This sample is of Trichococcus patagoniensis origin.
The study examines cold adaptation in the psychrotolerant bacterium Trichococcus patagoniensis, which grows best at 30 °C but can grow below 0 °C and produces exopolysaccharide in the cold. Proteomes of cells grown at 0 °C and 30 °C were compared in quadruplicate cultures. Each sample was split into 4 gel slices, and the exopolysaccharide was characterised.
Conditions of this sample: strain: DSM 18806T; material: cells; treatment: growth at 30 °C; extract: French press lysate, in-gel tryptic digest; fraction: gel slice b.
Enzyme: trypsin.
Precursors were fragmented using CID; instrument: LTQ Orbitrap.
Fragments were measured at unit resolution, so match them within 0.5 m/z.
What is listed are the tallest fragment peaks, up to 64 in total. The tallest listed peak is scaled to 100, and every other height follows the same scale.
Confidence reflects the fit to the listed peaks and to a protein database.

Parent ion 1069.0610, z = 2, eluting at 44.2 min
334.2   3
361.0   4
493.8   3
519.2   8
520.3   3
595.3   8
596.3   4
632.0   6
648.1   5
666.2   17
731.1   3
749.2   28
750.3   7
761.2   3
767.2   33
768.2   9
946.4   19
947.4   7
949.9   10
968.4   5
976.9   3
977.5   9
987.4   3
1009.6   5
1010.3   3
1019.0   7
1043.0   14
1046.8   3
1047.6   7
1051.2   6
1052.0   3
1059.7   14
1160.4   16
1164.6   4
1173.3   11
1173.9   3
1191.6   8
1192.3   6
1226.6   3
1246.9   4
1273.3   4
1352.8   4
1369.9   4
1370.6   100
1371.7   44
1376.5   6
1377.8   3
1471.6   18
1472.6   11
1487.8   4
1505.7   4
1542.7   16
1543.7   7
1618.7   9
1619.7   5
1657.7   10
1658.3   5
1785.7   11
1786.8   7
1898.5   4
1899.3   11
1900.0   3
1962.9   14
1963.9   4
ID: THLQDATPLTLGQEISAWR
Confidence: almost certain, 99%
Modified residues: none | Monoisotopic mass: 2136.0964 Da | Precursor mass error: +5.2 ppm | Share of listed intensity explained: 74% | Bonds covered: 13 of 18 | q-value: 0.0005 | Organism: Trichococcus patagoniensis | Observed mass: 2136.107 Da | Residues the ladder does not order: T1-H2, P8-L9, T10-L11, G12-Q13, S16-A17
Peak assignments:
334.2   3 = b3-H2O
361.0   4 = y2
493.8   3 = none
519.2   8 = y4
520.3   3 = y4+i
595.3   8 = b5
596.3   4 = none
632.0   6 = none
648.1   5 = b6-H2O
666.2   17 = b6
731.1   3 = none
749.2   28 = b7-H2O
750.3   7 = none
761.2   3 = y6
767.2   33 = b7
768.2   9 = b7+i
946.4   19 = y8
947.4   7 = y8+i
949.9   10 = y17^2
968.4   5 = none
976.9   3 = none
977.5   9 = b9
987.4   3 = none
1009.6   5 = none
1010.3   3 = none
1019.0   7 = none
1043.0   14 = none
1046.8   3 = none
1047.6   7 = none
1051.2   6 = none
1052.0   3 = none
1059.7   14 = none
1160.4   16 = y10
1164.6   4 = none
1173.3   11 = none
1173.9   3 = none
1191.6   8 = b11
1192.3   6 = none
1226.6   3 = none
1246.9   4 = none
1273.3   4 = none
1352.8   4 = y12-H2O
1369.9   4 = none
1370.6   100 = y12
1371.7   44 = y12+i
1376.5   6 = b13
1377.8   3 = none
1471.6   18 = y13
1472.6   11 = y13+i
1487.8   4 = b14-H2O
1505.7   4 = b14
1542.7   16 = y14
1543.7   7 = y14+i
1618.7   9 = b15
1619.7   5 = b15+i
1657.7   10 = y15
1658.3   5 = none
1785.7   11 = y16
1786.8   7 = y16+i
1898.5   4 = none
1899.3   11 = none
1900.0   3 = none
1962.9   14 = b18
1963.9   4 = b18+i